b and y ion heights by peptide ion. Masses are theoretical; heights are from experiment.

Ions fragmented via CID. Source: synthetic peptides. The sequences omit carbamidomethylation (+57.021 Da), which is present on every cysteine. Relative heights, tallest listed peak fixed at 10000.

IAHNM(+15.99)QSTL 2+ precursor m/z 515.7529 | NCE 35
> (218.619 | 152) <b4^2>
> (233.150 | 4697) <y2>
> (320.182 | 1212) <y3>
> (322.187 | 909) <b3>
> (356.166 | 909) <b6^2>
> (399.682 | 1515) <b7^2>
> (423.692 | 757) <y7^2>
> (436.230 | 1970) <b4>
> (448.240 | 1061) <y4>
> (450.206 | 10000) <b8^2>
> (459.211 | 909) <y8^2>
> (583.266 | 1818) <b5>
> (595.276 | 303) <y5>
> (709.319 | 757) <y6>
> (711.324 | 6665) <b6>
> (798.356 | 8486) <b7>
> (846.377 | 303) <y7>
> (899.404 | 2727) <b8>
> (917.415 | 454) <y8>

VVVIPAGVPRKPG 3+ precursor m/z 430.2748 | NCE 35
> (199.144 | 4199) <b2>
> (298.213 | 800) <b3>
> (411.297 | 500) <b4>
> (439.764 | 7002) <y9^2>
> (496.306 | 5298) <y10^2>
> (545.840 | 10000) <y11^2>
> (554.341 | 200) <y5>
> (595.374 | 1200) <y12^2>
> (878.521 | 100) <y9>

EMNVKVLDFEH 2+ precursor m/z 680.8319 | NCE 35
> (261.090 | 444) <b2>
> (285.119 | 889) <y2>
> (375.133 | 2000) <b3>
> (380.187 | 444) <y6^2>
> (407.728 | 222) <b7^2>
> (432.188 | 6001) <y3>
> (444.235 | 444) <y7^2>
> (474.202 | 1777) <b4>
> (493.769 | 444) <y8^2>
> (538.776 | 444) <b9^2>
> (547.215 | 5112) <y4>
> (550.790 | 3777) <y9^2>
> (602.297 | 3777) <b5>
> (603.297 | 2000) <b10^2>
> (616.311 | 2000) <y10^2>
> (660.299 | 5557) <y5>
> (701.365 | 2000) <b6>
> (759.367 | 6445) <y6>
> (814.449 | 2888) <b7>
> (887.462 | 10000) <y7>
> (929.476 | 5776) <b8>
> (986.531 | 2222) <y8>
> (1076.544 | 1333) <b9>
> (1100.573 | 1333) <y9>
> (1205.587 | 9331) <b10>

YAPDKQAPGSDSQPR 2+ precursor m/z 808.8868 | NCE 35
> (272.172 | 400) <y2>
> (447.187 | 100) <b4>
> (487.262 | 3301) <y4>
> (575.282 | 400) <b5>
> (585.797 | 2400) <y11^2>
> (602.289 | 200) <y5>
> (643.310 | 200) <y12^2>
> (691.837 | 10000) <y13^2>
> (703.341 | 1600) <b6>
> (727.355 | 700) <y14^2>
> (746.343 | 500) <y7>
> (774.378 | 3799) <b7>
> (843.396 | 9302) <y8>
> (871.431 | 200) <b8>
> (914.433 | 5200) <y9>
> (1015.484 | 200) <b10>
> (1042.491 | 3301) <y10>
> (1130.511 | 1600) <b11>
> (1170.586 | 300) <y11>
> (1345.602 | 300) <b13>
> (1382.666 | 400) <y13>

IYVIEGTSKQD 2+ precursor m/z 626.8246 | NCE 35
> (262.103 | 2000) <y2>
> (277.155 | 2300) <b2>
> (376.223 | 1801) <b3>
> (382.675 | 200) <y7^2>
> (390.198 | 800) <y3>
> (439.217 | 300) <y8^2>
> (477.230 | 1000) <y4>
> (488.751 | 500) <y9^2>
> (489.307 | 1400) <b4>
> (496.277 | 1801) <b9^2>
> (560.306 | 10000) <b10^2>
> (570.283 | 800) <y10^2>
> (578.278 | 1400) <y5>
> (618.350 | 6099) <b5>
> (635.299 | 1801) <y6>
> (675.371 | 600) <b6>
> (764.342 | 2400) <y7>
> (776.419 | 700) <b7>
> (863.451 | 1500) <b8>
> (877.426 | 2400) <y8>
> (976.495 | 2600) <y9>
> (991.546 | 7500) <b9>
> (1119.604 | 400) <b10>
> (1139.558 | 100) <y10>

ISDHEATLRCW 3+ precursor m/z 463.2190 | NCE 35
> (201.123 | 200) <b2>
> (205.097 | 300) <y1>
> (291.630 | 100) <b5^2>
> (316.150 | 200) <b3>
> (317.660 | 200) <y4^2>
> (327.148 | 100) <b6^2>
> (365.128 | 200) <y2>
> (368.184 | 500) <y5^2>
> (377.672 | 200) <b7^2>
> (434.214 | 300) <b8^2>
> (453.209 | 10000) <b4>
> (512.265 | 500) <b9^2>
> (521.229 | 900) <y3>
> (536.753 | 300) <y8^2>
> (582.252 | 100) <b5>
> (592.280 | 1100) <b10^2>
> (594.267 | 1100) <y9^2>
> (634.313 | 1000) <y4>
> (637.783 | 4199) <y10^2>
> (653.289 | 200) <b6>
> (735.361 | 500) <y5>
> (754.337 | 300) <b7>
> (806.398 | 200) <y6>

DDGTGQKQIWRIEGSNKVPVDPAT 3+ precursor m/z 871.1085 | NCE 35
> (288.083 | 700) <b3>
> (403.182 | 300) <y4>
> (599.304 | 2000) <y6>
> (643.318 | 200) <b11^2>
> (698.372 | 500) <y7>
> (699.860 | 200) <b12^2>
> (702.305 | 100) <b7>
> (741.899 | 200) <y14^2>
> (764.381 | 700) <b13^2>
> (792.892 | 300) <b14^2>
> (826.467 | 100) <y8>
> (830.364 | 200) <b8>
> (834.939 | 300) <y15^2>
> (836.408 | 200) <b15^2>
> (893.429 | 300) <b16^2>
> (940.510 | 400) <y9>
> (943.448 | 200) <b9>
> (955.510 | 200) <y17^2>
> (957.477 | 1300) <b17^2>
> (1007.011 | 5000) <b18^2>
> (1019.558 | 400) <y18^2>
> (1055.537 | 100) <b19^2>
> (1083.587 | 100) <y19^2>
> (1084.563 | 400) <y11>
> (1105.072 | 1801) <b20^2>
> (1112.098 | 100) <y20^2>
> (1162.585 | 10000) <b21^2>
> (1246.630 | 100) <b23^2>
> (1527.755 | 100) <b13>

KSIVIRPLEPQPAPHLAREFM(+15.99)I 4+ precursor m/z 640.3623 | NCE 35
> (509.640 | 200) <b14^3>
> (518.829 | 300) <b9^2>
> (555.248 | 500) <y4>
> (565.295 | 1200) <y9^2>
> (567.356 | 200) <b10^2>
> (593.021 | 200) <b16^3>
> (631.385 | 400) <b11^2>
> (649.340 | 400) <y11^2>
> (711.349 | 500) <y5>
> (715.430 | 800) <b13^2>
> (744.077 | 700) <y19^3>
> (760.771 | 400) <b20^3>
> (761.895 | 600) <y13^2>
> (782.387 | 2500) <y6>
> (809.782 | 500) <b21^3>
> (810.782 | 10000) <y21^3>
> (832.486 | 200) <b15^2>
> (895.471 | 500) <y7>
> (931.485 | 200) <y16^2>
> (1032.530 | 100) <y8>
> (1129.582 | 500) <y9>
> (1133.704 | 200) <b10>

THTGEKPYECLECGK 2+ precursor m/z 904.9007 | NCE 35
> (340.162 | 700) <b3>
> (364.165 | 1700) <y3>
> (397.183 | 200) <b4>
> (493.208 | 700) <y4>
> (526.226 | 2300) <b5>
> (578.244 | 200) <y9^2>
> (602.259 | 200) <b10^2>
> (606.292 | 600) <y5>
> (642.292 | 200) <y10^2>
> (654.321 | 2500) <b6>
> (658.801 | 300) <b11^2>
> (706.813 | 200) <y11^2>
> (723.322 | 500) <b12^2>
> (735.324 | 500) <y12^2>
> (751.373 | 200) <b7>
> (766.322 | 2100) <y6>
> (785.847 | 6899) <y13^2>
> (803.337 | 900) <b13^2>
> (831.848 | 1500) <b14^2>
> (854.377 | 1200) <y14^2>
> (895.365 | 4199) <y7>
> (914.437 | 200) <b8>
> (1043.479 | 1300) <b9>
> (1058.428 | 400) <y8>
> (1155.481 | 10000) <y9>
> (1203.510 | 500) <b10>
> (1283.576 | 2400) <y10>
> (1316.594 | 1300) <b11>
> (1412.618 | 200) <y11>
> (1445.637 | 1500) <b12>
> (1469.640 | 1899) <y12>
> (1570.688 | 1700) <y13>
> (1605.667 | 200) <b13>

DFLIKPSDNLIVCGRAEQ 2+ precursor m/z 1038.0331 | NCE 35
> (376.187 | 1400) <b3>
> (489.271 | 500) <b4>
> (560.279 | 300) <y5>
> (714.419 | 100) <b6>
> (720.309 | 1000) <y6>
> (729.854 | 300) <y13^2>
> (793.901 | 2600) <y14^2>
> (801.451 | 200) <b7>
> (819.378 | 1200) <y7>
> (850.443 | 800) <y15^2>
> (864.959 | 400) <b15^2>
> (900.477 | 300) <b16^2>
> (906.985 | 500) <y16^2>
> (916.477 | 1300) <b8>
> (932.462 | 800) <y8>
> (964.999 | 2400) <b17^2>
> (980.520 | 3701) <y17^2>
> (1045.546 | 200) <y9>
> (1143.604 | 200) <b10>
> (1159.589 | 2400) <y10>
> (1256.688 | 300) <b11>
> (1274.616 | 300) <y11>
> (1355.757 | 300) <b12>
> (1361.648 | 400) <y12>
> (1458.701 | 10000) <y13>
> (1586.796 | 1100) <y14>
> (1699.880 | 200) <y15>

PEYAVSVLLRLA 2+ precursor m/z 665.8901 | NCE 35
> (227.103 | 600) <b2>
> (359.240 | 1000) <y3>
> (390.166 | 800) <b3>
> (461.203 | 900) <b4>
> (472.324 | 1300) <y4>
> (552.842 | 1100) <y10^2>
> (560.271 | 1801) <b5>
> (564.824 | 10000) <b10^2>
> (585.408 | 1700) <y5>
> (617.364 | 1700) <y11^2>
> (621.366 | 5601) <b11^2>
> (647.304 | 3999) <b6>
> (684.477 | 1000) <y6>
> (746.372 | 700) <b7>
> (771.509 | 3301) <y7>
> (859.456 | 900) <b8>
> (870.577 | 1500) <y8>
> (941.614 | 800) <y9>
> (972.540 | 500) <b9>
> (1104.678 | 1100) <y10>
> (1128.641 | 700) <b10>